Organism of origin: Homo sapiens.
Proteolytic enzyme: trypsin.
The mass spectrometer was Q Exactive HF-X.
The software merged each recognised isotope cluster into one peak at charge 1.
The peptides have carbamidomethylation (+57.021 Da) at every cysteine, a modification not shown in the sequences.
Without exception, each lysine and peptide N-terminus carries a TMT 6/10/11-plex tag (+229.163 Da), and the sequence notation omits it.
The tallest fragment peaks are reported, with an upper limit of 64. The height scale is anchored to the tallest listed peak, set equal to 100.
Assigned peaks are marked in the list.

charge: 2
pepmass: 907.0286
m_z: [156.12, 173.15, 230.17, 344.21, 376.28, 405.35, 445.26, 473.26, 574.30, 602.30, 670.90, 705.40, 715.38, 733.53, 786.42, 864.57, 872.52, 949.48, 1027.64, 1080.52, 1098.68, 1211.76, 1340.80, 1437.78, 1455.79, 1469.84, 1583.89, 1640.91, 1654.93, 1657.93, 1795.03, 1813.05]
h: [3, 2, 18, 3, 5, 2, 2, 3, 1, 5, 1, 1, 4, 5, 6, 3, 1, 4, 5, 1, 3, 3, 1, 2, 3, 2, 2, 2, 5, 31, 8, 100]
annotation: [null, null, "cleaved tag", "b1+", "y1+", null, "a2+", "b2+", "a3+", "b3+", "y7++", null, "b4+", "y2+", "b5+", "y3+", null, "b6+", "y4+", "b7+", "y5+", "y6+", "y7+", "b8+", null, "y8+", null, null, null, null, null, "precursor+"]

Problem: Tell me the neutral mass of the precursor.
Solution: By the relation M = (m/z − 1.00728) × 2, M is 1812.043 Da.

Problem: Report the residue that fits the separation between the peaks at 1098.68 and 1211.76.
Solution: The residue matching the gap of 113.08 is leucine or isoleucine (L/I), residue mass 113.08.

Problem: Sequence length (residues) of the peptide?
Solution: A total of 9 residues.

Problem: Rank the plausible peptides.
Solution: NEELAYMKK [99%]

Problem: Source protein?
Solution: Keratin, type I cytoskeletal 12 (KRT12, Q99456), residues 257 to 265; it is shared, with other genes numbering 1.

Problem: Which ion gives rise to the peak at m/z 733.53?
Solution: Peak at m/z 733.53, assigned y2+: the last 2 residues (KK), charge 1+.

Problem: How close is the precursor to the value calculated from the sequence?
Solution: The error is +0.1 ppm, given a calculated m/z of 907.0285.

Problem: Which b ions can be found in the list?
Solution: b1, b2, b3, b4, b5, b6, b7 and b8.